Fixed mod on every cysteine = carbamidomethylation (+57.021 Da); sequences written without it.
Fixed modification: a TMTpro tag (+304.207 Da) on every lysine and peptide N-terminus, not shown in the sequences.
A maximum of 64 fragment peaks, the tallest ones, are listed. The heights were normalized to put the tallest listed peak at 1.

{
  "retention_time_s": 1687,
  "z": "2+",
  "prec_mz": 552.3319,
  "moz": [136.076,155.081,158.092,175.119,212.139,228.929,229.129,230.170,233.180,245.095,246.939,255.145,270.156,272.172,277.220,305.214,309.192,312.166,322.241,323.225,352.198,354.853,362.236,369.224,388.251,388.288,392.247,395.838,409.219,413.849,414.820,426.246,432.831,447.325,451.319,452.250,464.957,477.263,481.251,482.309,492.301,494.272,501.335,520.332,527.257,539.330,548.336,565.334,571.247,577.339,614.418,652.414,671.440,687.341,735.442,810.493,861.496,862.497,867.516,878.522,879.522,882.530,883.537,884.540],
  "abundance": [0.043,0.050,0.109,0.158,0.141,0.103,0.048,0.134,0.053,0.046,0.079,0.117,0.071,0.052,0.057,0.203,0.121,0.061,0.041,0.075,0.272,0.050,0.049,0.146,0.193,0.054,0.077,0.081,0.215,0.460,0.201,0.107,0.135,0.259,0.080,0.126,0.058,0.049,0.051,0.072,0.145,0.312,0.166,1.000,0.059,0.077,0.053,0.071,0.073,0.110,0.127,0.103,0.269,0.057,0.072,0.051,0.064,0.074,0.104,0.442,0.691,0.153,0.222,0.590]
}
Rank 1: M[+15.9949]IIGPPR
Est. probability: 80%
Other candidates: M[+15.9949]LLGPPR (15%)
Fragment ions, taking the likeliest candidate: 158.092 [y1-NH3]; 175.119 [y1]; 255.145 [y2-NH3]; 272.172 [y2]; 305.214 [intact tag]; 352.198 [y3-NH3]; 369.224 [y3]; 409.219 [y4-NH3]; 426.246 [y4]; 452.250 [b1]; 501.335 [b2-CH4SO]; 520.332 [prec-CH4SO^2]; 539.330 [y5]; 565.334 [b2]; 614.418 [b3-CH4SO]; 652.414 [y6]; 671.440 [b4-CH4SO]; 735.442 [b4]

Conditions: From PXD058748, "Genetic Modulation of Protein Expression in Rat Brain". The sample material stems from Rattus norvegicus. Sample conditions: material: whole brain. Proteolysis: trypsin. Mass spectrometer Orbitrap Fusion, fragmentation HCD.